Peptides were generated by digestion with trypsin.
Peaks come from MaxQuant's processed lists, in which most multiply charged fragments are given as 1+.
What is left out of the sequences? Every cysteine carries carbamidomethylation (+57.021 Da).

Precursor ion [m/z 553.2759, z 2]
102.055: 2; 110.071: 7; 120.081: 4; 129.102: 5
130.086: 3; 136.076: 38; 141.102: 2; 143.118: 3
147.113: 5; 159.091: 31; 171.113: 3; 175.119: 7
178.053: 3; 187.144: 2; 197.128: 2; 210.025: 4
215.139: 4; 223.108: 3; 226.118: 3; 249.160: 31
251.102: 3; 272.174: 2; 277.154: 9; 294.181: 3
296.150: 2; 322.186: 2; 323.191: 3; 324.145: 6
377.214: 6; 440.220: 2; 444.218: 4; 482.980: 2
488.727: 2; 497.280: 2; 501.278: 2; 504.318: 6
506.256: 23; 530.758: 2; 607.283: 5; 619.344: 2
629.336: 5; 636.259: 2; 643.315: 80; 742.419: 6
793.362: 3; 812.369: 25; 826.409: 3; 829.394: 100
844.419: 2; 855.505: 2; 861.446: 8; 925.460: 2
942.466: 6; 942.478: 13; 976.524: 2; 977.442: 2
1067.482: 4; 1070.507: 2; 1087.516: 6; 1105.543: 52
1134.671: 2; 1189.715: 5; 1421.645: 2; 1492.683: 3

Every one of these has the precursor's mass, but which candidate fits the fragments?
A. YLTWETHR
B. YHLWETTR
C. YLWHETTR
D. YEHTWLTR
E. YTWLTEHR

YLWHETTR (C). Matching b and y ions: 4 for A, 4 for B, 7 for C, 2 for D and 2 for E.

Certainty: very strong, 99%
Fragment matches: immonium E at 102.055 | immonium H at 110.071 | immonium Y at 136.076 | immonium W at 159.091 | y1 at 175.119 | a2 at 249.160 | b2 at 277.154 | internal-WH-CO at 296.150 | internal-WH at 324.145 | y3 at 377.214 | y4 at 506.256 | y5 at 643.315 | b6-H2O at 812.369 | y6 at 829.394 | y7-NH3 at 925.460 | y7 at 942.478 | parent at 1105.543